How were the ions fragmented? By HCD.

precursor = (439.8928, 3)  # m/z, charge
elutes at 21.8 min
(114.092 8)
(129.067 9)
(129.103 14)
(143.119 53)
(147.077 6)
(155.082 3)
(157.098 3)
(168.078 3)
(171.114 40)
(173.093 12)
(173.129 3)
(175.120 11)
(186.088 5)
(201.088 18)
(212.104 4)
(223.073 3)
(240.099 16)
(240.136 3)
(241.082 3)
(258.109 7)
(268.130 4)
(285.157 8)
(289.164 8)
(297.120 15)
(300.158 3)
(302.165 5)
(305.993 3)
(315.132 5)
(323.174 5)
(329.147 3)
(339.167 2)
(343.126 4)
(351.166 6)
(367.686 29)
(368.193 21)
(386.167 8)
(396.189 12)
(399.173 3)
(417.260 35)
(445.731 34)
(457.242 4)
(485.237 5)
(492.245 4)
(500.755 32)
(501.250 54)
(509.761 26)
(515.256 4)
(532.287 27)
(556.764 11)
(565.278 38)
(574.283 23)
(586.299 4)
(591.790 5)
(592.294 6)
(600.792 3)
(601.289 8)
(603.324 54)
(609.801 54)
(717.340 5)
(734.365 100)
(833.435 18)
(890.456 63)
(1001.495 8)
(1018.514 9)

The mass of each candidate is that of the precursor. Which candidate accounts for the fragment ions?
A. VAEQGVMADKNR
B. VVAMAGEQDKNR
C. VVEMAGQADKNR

VAEQGVMADKNR (A).

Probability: 99%
Interpreted peaks:
y1 175.120
y2 289.164
y3 417.260
y4 532.287
y5 603.324
y5 2+ 302.165
y6 734.365
y6 2+ 367.686
y7 833.435
y8 890.456
y8 2+ 445.731
y9 1018.514
y9 2+ 509.761
y10 2+ 574.283
y11 2+ 609.801
b2 171.114
b3 300.158
b5 485.237
b10 2+ 515.256
y5-NH3 586.299
y6-NH3 717.340
y9-NH3 1001.495
y9-H2O 2+ 500.755
y9-NH3 2+ 501.250
y10-H2O 2+ 565.278
y11-H2O 2+ 600.792
y11-NH3 2+ 601.289
a2 143.119
a5 457.242
GV-CO internal 129.103
GV internal 157.098
AE-CO internal 173.093
QG internal 186.088
AE internal 201.088
EQ-H2O internal 240.099
EQ internal 258.109
QGV internal 285.157
EQG-H2O internal 297.120
EQG internal 315.132
AEQ internal 329.147
AEQG internal 386.167